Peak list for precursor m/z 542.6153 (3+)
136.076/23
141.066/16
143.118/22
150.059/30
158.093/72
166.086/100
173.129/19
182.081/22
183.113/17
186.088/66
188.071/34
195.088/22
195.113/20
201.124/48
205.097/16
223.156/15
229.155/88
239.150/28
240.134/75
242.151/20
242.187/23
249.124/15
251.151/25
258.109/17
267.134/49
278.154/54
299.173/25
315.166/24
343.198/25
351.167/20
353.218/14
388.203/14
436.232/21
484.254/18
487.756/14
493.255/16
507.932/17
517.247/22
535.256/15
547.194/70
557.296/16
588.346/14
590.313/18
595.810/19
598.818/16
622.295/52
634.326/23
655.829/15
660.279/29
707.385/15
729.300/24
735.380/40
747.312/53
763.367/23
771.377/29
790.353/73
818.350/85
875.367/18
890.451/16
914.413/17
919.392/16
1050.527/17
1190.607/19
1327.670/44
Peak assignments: y1 = 150.059; a2 = 158.093; b2 = 186.088; y2 = 278.154; b3 = 299.173; y3-18 = 388.203; b4 = 436.232; b9-18^2+ = 487.756; b5 = 493.255; y4-18 = 517.247; y4 = 535.256; y10^2+ = 595.810; b6 = 622.295; y5 = 634.326; y11-17^2+ = 655.829; a7 = 707.385; b7 = 735.380; y6 = 763.367; y10 = 1190.607; y11 = 1327.670
Rank 1: NALHGELKEVEQKM, confident
Theoretical neutral mass: 1624.8243 Da | Mass error: -0.1 ppm | Backbone bonds with an ion: 11 of 13 | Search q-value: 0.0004 | From protein: Alpha-2-macroglobulin RAP C-terminal domain-containing protein (5N226, G5EF26) | Position in protein: 146-159 | Observed mass: 1624.824 Da

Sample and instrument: Sample source (organism): Caenorhabditis elegans. Experimental condition: strain: syp-4::ha(ie29); gfp::cosa-1(meIs8); genotype: HA-tagged SYP-4, GFP-tagged COSA-1; material: meiotic nuclei from germline; time: young adult (48 hours after L1); medium: peptone-enriched nematode growth medium with E. coli OP50; treatment: bait: anti-HA antibody (SYP-4::HA); extract: anti-HA immunoprecipitation, in-gel digestion. Protease used: chymotrypsin.